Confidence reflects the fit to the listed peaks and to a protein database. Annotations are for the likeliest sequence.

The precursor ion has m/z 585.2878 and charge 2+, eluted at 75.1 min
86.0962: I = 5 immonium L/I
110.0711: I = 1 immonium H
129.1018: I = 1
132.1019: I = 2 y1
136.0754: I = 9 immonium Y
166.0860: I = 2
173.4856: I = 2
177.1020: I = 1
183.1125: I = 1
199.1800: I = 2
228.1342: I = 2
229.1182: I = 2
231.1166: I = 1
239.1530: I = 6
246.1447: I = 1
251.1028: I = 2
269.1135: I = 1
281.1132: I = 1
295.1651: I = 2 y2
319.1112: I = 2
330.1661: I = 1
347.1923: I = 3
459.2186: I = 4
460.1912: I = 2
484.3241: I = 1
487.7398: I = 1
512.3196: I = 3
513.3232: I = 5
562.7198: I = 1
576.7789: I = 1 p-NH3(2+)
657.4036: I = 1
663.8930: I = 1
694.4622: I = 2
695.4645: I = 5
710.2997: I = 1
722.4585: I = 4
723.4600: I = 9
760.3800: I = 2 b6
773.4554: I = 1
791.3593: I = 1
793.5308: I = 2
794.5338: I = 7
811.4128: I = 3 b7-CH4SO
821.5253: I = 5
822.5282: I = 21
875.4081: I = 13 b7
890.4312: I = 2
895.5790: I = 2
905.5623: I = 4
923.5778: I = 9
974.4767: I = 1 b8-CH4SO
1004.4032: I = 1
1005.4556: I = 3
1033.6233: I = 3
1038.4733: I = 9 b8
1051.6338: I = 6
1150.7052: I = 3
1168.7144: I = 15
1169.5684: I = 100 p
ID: KM[+15.9949]HSFLDYI 0.90
Calculated monoisotopic mass: 1168.5587 Da; Precursor error: +2.0 ppm; Intensity explained: 48%; Cleavages seen: 3 of 8; Protein match: Copine-4 (CPNE4, Q96A23); Protein positions: 292-300; Taxon: Homo sapiens; Order not fixed by the main ion series: K1-L6
Looks chimeric with: RLLEPLVTQV (2+), giving 246.1447 (y2), 347.1923 (y3), 512.3196 (b4), 722.4585 (b6), 821.5253 (b7)

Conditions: Material from Homo sapiens was analysed. The sample: run type: fraction series; strain: SK-N-MC expressing HLA-A*02:01; material: cells; health: Ewing sarcoma; treatment: untreated; extract: HLA class I peptides (bb7.2 immunoprecipitation); fraction: 6. No protease step here; the peptides were measured undigested. MS instrument: Orbitrap Fusion.